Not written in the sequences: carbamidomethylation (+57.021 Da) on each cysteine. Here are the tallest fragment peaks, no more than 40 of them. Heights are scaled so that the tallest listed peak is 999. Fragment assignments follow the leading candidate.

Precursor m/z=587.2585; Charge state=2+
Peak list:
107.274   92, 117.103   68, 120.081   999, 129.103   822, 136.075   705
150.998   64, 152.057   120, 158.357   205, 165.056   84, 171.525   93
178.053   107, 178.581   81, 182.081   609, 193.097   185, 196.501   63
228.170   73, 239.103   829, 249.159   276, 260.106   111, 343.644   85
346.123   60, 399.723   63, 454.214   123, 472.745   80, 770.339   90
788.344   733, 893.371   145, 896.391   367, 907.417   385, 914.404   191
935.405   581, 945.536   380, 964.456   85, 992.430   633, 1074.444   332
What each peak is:
m/z 182.081: y1
m/z 239.103: y2
m/z 914.404: y10
m/z 1074.444: y11
m/z 260.106: b2
m/z 788.344: b9
m/z 935.405: b10
m/z 992.430: b11
m/z 896.391: y10-H2O
m/z 770.339: b9-H2O
m/z 907.417: a10
m/z 120.081: imm. F
m/z 136.075: imm. Y
ID: VCGRGGGGSFGY
Assignment confidence: 80%
Other possibilities: other - 20%
Precursor neutral mass: 1172.502 Da

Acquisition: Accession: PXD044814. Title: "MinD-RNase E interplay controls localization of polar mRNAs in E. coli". The biological material was derived from Escherichia coli. Sample conditions: strain: chi1488 (minicell-producing); material: minicells (cell poles); extract: anti-GFP pull-down of MS2-GFP-bound RNA, on-bead tryptic digest. Enzyme: trypsin. MS/MS acquired on Q Exactive Plus. The peak lists were processed by MaxQuant, which moves fragments of known charge to their 1+ m/z.